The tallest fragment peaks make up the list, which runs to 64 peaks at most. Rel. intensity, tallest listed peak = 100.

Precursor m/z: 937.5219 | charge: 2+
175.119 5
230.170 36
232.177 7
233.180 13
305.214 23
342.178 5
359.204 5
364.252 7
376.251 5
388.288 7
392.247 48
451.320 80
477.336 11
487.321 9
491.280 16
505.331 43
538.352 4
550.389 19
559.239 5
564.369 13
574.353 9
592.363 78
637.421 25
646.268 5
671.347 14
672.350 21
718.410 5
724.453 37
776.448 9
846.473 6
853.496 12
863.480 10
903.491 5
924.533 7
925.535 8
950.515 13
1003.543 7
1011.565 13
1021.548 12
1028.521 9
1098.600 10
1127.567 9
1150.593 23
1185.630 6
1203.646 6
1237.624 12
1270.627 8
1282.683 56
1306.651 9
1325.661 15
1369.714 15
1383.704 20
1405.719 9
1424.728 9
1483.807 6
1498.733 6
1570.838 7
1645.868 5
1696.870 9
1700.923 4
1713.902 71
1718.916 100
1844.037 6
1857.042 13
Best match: [TMTpro]-SLSPSSSAESSVK[TMTpro]
Estimated probability: 99%
Molecular formula: C67[13C]14H138N16[15N]4O29
Precursor mass error: +0.1 ppm
Bonds covered: 12 of 12
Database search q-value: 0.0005
Taxon: Homo sapiens
Measured neutral mass: 1873.029 Da
Order taken from the database: none
Assignments: 451.32 = y1+; 592.36 = b3+; 1282.68 = y10+; 392.25 = b1+; 505.33 = b2+; 724.45 = y4+; 637.42 = y3+; 305.21 = tag ion; 1150.59 = b9+; 550.39 = y2+; 1369.71 = y11+; 1011.57 = y7+; 950.52 = b7+; 564.37 = a3+; 1237.62 = b10+; 1021.55 = b8+; 853.50 = y5+; 477.34 = a2+; 1098.60 = y8+; 863.48 = b6+; 1306.65 = b11-H2O+; 487.32 = b2-H2O+; 574.35 = b3-H2O+; 776.45 = b5+; 1405.72 = b12-H2O+; 925.54 = y6+ isotope; 1003.54 = b8-H2O+; 924.53 = y6+; 364.25 = a1+; 1185.63 = y9+; 559.24 = int(PSSSAE)

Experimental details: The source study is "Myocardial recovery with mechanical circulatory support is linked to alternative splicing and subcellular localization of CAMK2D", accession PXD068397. Sample source (organism): Homo sapiens. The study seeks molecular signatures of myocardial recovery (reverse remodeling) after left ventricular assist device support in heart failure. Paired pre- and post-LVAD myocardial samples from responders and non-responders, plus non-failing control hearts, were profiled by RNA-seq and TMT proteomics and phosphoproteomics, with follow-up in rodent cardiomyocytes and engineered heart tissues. Digestion was done with trypsin. Data acquired on Q Exactive HF-X. These are deconvoluted peaks, so an ion of higher charge, the precursor included, can appear at its 1+ m/z.